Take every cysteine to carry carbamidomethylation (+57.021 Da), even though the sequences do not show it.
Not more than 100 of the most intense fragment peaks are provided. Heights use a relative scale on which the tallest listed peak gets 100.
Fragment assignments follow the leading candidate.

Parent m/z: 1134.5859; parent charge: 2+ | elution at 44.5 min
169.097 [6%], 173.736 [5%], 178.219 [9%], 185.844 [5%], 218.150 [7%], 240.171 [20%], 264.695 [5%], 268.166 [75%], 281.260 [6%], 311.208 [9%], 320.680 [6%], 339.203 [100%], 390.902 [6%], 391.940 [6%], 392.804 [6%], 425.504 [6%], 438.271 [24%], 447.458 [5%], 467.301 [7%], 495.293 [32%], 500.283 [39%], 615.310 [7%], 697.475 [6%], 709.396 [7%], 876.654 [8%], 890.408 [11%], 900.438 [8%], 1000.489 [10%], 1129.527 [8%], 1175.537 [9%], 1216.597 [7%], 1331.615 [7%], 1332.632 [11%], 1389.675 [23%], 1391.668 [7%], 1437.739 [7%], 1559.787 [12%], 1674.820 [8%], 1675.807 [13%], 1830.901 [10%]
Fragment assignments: 218.150 = y2, 500.283 = y5, 615.310 = y6, 1000.489 = y9, 1129.527 = y10, 1389.675 = y12, 1559.787 = y14, 1674.820 = y15, 1830.901 = y17, 268.166 = b3, 339.203 = b4, 438.271 = b5, 495.293 = b6, 240.171 = a3, 311.208 = a4, 467.301 = a6, 169.097 = int(PA)
Assignment: (+26)-AGIAVGVDGIFIETHFDPANAK (confidence 0.90)
Modifications: an acetaldehyde adduct on the N-terminus | Calculated mass: 2267.1586 Da | Intensity explained: 71% | Protein match: 3-deoxy-8-phosphooctulonate synthase (Fjoh_3513, A5FE37) | Species: Flavobacterium johnsoniae | Order not shown by the fragments: A1-I3, G9-I10, F11-I12, T14-F16, P18-N20, A21-K22

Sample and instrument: The origin of the sample is Flavobacterium johnsoniae UW101. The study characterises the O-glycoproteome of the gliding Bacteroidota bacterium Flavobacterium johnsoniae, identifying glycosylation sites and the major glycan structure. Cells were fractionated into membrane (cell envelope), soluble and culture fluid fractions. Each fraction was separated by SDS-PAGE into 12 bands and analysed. The sample: strain: UW101; extract: SDS-PAGE gel bands, trypsin digest. Digestion enzyme: trypsin. Mass spectrometer used: Orbitrap Fusion Lumos.